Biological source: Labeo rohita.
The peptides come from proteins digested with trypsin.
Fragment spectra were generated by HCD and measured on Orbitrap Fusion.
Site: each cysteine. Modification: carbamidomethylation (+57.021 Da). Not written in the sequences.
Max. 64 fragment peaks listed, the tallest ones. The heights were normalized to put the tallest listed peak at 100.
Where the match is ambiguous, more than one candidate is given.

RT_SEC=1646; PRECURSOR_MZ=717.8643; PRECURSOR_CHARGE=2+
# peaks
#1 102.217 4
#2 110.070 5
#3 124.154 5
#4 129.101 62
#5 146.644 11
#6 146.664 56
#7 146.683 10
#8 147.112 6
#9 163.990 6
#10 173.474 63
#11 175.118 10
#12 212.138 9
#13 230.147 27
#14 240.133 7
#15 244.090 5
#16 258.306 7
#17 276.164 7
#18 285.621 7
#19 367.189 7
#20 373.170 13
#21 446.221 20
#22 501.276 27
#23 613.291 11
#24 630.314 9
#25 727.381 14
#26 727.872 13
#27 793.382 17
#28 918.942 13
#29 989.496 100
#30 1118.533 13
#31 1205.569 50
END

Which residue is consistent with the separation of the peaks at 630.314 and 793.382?
It works out to 163.068, which fits tyrosine (Y) (residue mass 163.063).

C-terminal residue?
R, arginine.

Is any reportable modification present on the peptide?
The answer is no.

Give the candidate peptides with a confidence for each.
TKSEPVYEPATGR
Estimated probability: 99%

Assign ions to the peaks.
y1 (175.118), b2-H2O (212.138), b2 (230.147), b4 (446.221), y5 (501.276), y6-NH3 (613.291), y6 (630.314), y7 (793.382), y9 (989.496), y10 (1118.533), y11 (1205.569)